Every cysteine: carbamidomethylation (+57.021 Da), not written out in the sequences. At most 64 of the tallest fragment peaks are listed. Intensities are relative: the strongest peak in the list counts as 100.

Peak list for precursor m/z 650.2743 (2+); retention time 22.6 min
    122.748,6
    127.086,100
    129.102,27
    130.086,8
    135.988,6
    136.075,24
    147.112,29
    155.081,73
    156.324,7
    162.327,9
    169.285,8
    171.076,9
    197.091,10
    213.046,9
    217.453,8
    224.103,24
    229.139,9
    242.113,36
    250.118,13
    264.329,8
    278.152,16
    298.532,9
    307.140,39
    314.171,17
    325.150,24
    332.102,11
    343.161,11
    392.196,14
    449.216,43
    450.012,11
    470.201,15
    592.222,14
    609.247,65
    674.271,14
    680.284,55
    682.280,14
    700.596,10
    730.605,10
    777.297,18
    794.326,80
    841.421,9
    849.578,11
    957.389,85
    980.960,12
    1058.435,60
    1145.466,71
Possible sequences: {"GPSTYNACGNMK": "99%"}
PTMs: only the fixed ones | Calculated mass: 1298.5384 Da | Precursor mass error: -3.3 ppm | Explained intensity: 78% | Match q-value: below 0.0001 | Source protein: Hydrogenase (NiFe) small subunit HydA (Fjoh_3906, A5FD04) | Species: Flavobacterium johnsoniae | Order taken from the database: G1-P2
Fragment ions: 147.11 = y1, 278.15 = y2, 392.20 = y3, 449.22 = y4, 609.25 = y5, 680.28 = y6, 794.33 = y7, 957.39 = y8, 1058.44 = y9, 1145.47 = y10, 155.08 = b2, 242.11 = b3, 343.16 = b4, 129.10 = y1-H2O, 130.09 = y1-NH3, 592.22 = y5-NH3, 777.30 = y7-NH3, 224.10 = b3-H2O, 325.15 = b4-H2O, 674.27 = b7-NH3, 127.09 = a2, 332.10 = internal-CGN, 136.08 = imm. Y

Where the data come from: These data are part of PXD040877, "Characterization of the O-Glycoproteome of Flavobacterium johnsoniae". The specimen is from Flavobacterium johnsoniae UW101. The digest was prepared with trypsin. Which instrument? Orbitrap Fusion Lumos.